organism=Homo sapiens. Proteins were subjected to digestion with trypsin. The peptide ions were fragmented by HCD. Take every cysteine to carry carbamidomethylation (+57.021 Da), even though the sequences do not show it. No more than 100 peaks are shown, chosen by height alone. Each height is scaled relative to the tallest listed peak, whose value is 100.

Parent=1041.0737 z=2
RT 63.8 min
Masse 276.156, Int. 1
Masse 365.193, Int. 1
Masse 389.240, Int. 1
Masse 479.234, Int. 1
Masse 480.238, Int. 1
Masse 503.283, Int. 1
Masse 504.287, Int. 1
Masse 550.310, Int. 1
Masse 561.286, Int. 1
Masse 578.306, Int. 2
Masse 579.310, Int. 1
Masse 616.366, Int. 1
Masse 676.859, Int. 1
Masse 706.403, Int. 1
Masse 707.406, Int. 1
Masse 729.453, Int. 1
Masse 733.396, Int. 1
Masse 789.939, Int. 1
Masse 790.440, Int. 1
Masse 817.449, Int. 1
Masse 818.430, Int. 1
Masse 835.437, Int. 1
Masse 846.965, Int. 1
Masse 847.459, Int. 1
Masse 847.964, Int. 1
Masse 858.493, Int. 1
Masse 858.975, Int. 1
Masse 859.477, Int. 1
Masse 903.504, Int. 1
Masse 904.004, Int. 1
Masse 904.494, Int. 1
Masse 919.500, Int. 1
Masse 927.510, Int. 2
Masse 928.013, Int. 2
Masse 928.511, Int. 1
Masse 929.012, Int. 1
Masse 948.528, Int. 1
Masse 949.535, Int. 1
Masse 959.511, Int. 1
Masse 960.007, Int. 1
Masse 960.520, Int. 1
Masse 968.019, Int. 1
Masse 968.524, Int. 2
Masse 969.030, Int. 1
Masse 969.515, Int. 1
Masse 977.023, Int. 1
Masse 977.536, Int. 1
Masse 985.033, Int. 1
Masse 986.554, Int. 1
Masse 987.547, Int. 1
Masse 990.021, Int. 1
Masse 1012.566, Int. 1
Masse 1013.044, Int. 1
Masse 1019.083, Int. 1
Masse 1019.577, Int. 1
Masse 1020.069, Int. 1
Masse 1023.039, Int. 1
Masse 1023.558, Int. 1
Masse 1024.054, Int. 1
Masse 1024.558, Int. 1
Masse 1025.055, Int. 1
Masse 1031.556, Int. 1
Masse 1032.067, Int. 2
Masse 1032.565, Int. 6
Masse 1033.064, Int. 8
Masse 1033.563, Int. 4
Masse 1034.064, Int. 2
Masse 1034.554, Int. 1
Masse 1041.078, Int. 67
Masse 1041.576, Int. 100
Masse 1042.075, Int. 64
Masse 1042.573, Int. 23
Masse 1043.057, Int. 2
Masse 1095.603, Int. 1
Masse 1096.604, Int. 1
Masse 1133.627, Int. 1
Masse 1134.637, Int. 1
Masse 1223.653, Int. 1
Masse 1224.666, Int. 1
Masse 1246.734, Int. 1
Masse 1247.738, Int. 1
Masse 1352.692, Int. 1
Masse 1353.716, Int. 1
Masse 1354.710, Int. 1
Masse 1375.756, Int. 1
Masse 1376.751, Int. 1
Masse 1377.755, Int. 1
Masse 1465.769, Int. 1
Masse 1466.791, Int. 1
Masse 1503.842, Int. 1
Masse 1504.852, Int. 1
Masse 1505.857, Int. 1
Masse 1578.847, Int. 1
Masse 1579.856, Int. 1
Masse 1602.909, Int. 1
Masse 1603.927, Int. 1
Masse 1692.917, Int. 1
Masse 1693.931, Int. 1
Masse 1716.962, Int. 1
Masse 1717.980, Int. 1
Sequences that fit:
* LNHNVKELFQELLNLEK, very high, 99%
PTMs: none
Chemical formula: C94H153N25O28
Calculated mass: 2080.1317 Da
Explained intensity: 96%
Bonds covered: 15 of 16
Species: Homo sapiens
Observed mass: 2080.133 Da
Order taken from the database: L1-N2
Peak assignments:
| m/z | ion |
|---|---|
| 276.156 | y2 |
| 365.193 | b3 |
| 389.240 | y3 |
| 479.234 | b4 |
| 480.238 | b4 M+1 |
| 503.283 | y4 |
| 504.287 | y4 M+1 |
| 550.310 | a5 |
| 561.286 | b5-NH3 |
| 578.306 | b5 |
| 579.310 | b5 M+1 |
| 616.366 | y5 |
| 676.859 | b11++ |
| 706.403 | b6 |
| 707.406 | b6 M+1 |
| 729.453 | y6 |
| 733.396 | b12++ |
| 789.939 | b13++ |
| 790.440 | b13++ M+1 |
| 817.449 | b7-H2O |
| 818.430 | b7-NH3 |
| 835.437 | b7 |
| 846.965 | b14++ |
| 858.493 | y7 |
| 858.975 | y14++ |
| 859.477 | y14++ M+1 |
| 903.504 | b15++ |
| 904.004 | b15++ M+1 |
| 927.510 | y15++ |
| 928.013 | y15++ M+1 |
| 928.511 | y15++ M+2 |
| 929.012 | y15++ M+3 |
| 948.528 | b8 |
| 949.535 | b8 M+1 |
| 959.511 | b16-NH3++ |
| 960.007 | b16-NH3++ M+1 |
| 968.019 | b16++ |
| 968.524 | b16++ M+1 |
| 969.030 | b16++ M+2 |
| 969.515 | y8-NH3 |
| 986.554 | y8 |
| 1032.067 | parent-H2O++ |
| 1032.565 | parent-NH3++ |
| 1033.064 | parent-NH3++ M+1 |
| 1033.563 | parent-NH3++ M+2 |
| 1034.064 | parent-NH3++ M+3 |
| 1041.078 | parent++ |
| 1041.576 | parent++ M+1 |
| 1042.075 | parent++ M+2 |
| 1042.573 | parent++ M+3 |
| 1095.603 | b9 |
| 1096.604 | b9 M+1 |
| 1133.627 | y9 |
| 1134.637 | y9 M+1 |
| 1223.653 | b10 |
| 1224.666 | b10 M+1 |
| 1352.692 | b11 |
| 1375.756 | y11 |
| 1376.751 | y11 M+1 |
| 1377.755 | y11 M+2 |
| 1465.769 | b12 |
| 1503.842 | y12 |
| 1504.852 | y12 M+1 |
| 1505.857 | y12 M+2 |
| 1578.847 | b13 |
| 1579.856 | b13 M+1 |
| 1602.909 | y13 |
| 1692.917 | b14 |
| 1693.931 | b14 M+1 |
| 1716.962 | y14 |
| 1717.980 | y14 M+1 |